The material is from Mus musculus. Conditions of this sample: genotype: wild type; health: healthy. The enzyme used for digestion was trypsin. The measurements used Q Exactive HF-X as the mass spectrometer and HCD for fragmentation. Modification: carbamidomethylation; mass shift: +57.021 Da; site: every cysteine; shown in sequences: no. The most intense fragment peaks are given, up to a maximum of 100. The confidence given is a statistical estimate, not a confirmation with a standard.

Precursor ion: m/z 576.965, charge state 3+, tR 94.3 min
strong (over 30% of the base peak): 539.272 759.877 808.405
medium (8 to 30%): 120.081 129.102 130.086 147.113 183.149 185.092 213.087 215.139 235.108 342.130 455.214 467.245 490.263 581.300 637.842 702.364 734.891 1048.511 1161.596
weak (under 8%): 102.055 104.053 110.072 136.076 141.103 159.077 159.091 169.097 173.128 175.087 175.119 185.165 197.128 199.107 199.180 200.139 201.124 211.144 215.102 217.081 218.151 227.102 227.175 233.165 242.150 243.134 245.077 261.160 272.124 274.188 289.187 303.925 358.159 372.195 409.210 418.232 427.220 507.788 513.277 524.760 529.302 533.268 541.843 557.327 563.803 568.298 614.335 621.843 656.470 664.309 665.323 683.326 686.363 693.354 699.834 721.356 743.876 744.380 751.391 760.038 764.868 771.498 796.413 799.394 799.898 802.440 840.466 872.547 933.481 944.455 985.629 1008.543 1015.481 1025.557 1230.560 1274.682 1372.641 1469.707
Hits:
1) IPDEIIDMVREEAAK (99%)
Calculated monoisotopic mass: 1727.8764 Da
Explained intensity: 69%
Precursor neutral mass: 1727.873 Da
Fragment annotation:
- y1, 147.11
- y2, 218.15
- y3, 289.19
- y4, 418.23
- y7, 802.44
- y8, 933.48
- y8²⁺, 467.25
- y9, 1048.51
- y9²⁺, 524.76
- y10, 1161.60
- y10²⁺, 581.30
- y11, 1274.68
- y11²⁺, 637.84
- y12²⁺, 702.36
- y13²⁺, 759.88
- y14²⁺, 808.41
- y14³⁺, 539.27
- b2, 211.14
- b4, 455.21
- b5, 568.30
- b7, 796.41
- y1-H2O, 129.10
- y1-NH3, 130.09
- y2-H2O, 200.14
- y2-NH3, 201.12
- y12-H2O²⁺, 693.35
- y14-H2O²⁺, 799.39
- y14-NH3²⁺, 799.90
- a2, 183.15
- a4, 427.22
- internal PD-CO, 185.09
- internal II-CO, 199.18
- internal PD, 213.09
- internal EI-CO, 215.14
- internal DE-CO, 217.08
- internal II, 227.18
- internal EI, 243.13
- internal DE, 245.08
- internal EAA, 272.12
- internal PDE, 342.13
- internal DEI, 358.16
- internal PDEIID, 683.33
- immonium E, 102.06
- immonium M, 104.05
Probable second peptide in the scan: APITDIAVIIK (2+), giving b2 169.10, y6 656.47, y7 771.50, y8 872.55, y9 985.63